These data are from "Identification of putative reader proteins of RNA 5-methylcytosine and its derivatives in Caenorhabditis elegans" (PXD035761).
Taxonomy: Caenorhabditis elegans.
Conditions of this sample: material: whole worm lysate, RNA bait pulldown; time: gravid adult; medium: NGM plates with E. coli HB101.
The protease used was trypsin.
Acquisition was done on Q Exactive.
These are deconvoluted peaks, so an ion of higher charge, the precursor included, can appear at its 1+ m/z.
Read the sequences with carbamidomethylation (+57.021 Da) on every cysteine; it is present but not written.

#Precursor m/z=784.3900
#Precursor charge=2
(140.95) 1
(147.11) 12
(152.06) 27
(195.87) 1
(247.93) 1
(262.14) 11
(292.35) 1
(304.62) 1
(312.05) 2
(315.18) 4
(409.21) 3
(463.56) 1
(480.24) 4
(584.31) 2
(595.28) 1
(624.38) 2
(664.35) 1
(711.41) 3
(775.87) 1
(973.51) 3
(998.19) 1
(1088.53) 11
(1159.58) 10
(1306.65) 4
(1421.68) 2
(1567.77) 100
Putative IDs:
* ASRPVLSFDDAFDK (99%)
Formula: C70H106N18O23
Calculated mass: 1566.7678 Da
Bonds covered: 8 of 13
Stretches of unproven order: A1-R3, P4-L6, F8-D9
Interpreted peaks: [(1567.77, "prec"), (147.11, "y_1"), (262.14, "y_2"), (1088.53, "b_10"), (1159.58, "b_11"), (315.18, "b_3"), (480.24, "y_4"), (1306.65, "b_12"), (409.21, "y_3"), (973.51, "b_9"), (711.41, "b_7"), (1421.68, "b_13"), (624.38, "b_6"), (775.87, "prec-NH3++"), (595.28, "y_5")]